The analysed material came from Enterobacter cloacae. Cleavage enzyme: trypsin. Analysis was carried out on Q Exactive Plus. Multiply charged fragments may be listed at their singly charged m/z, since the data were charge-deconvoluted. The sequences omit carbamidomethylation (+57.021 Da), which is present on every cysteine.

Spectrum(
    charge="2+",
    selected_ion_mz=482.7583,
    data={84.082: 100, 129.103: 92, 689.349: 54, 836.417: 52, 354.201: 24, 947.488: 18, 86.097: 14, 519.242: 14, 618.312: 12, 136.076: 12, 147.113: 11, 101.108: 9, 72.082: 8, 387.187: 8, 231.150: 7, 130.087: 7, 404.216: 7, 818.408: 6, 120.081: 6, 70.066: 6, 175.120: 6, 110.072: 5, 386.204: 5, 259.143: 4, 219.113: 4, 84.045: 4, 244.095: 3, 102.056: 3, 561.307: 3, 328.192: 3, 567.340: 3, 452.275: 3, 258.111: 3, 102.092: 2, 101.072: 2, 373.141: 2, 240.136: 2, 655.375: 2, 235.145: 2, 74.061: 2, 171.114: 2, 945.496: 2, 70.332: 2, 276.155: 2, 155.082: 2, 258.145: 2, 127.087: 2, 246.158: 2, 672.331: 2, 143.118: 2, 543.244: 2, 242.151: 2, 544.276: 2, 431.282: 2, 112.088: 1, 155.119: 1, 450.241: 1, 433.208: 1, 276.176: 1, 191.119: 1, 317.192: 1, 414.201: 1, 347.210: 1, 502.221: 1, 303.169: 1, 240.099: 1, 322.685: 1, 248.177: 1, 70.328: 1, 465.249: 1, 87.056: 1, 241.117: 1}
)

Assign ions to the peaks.
72.082  immonium V
84.045  immonium E-18
84.082  immonium K-17
101.072  immonium Q
101.108  a1
102.056  immonium E
120.081  immonium F
129.103  y1-18
130.087  y1-17
147.113  y1
248.177  a2
258.145  y2-18
259.143  b2-17
276.155  y2
276.176  b2
347.210  b3
386.204  y3-18
387.187  y3-17
404.216  y3
414.201  int AVDQ
433.208  int FAVD
502.221  y4-17
519.242  y4
544.276  b5-17
561.307  b5
618.312  y5
672.331  b6-17
818.408  b7
836.417  y7

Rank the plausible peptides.
KFAVDQEK
Conf.: 0.99

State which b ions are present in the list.
b2, b3, b5 and b7.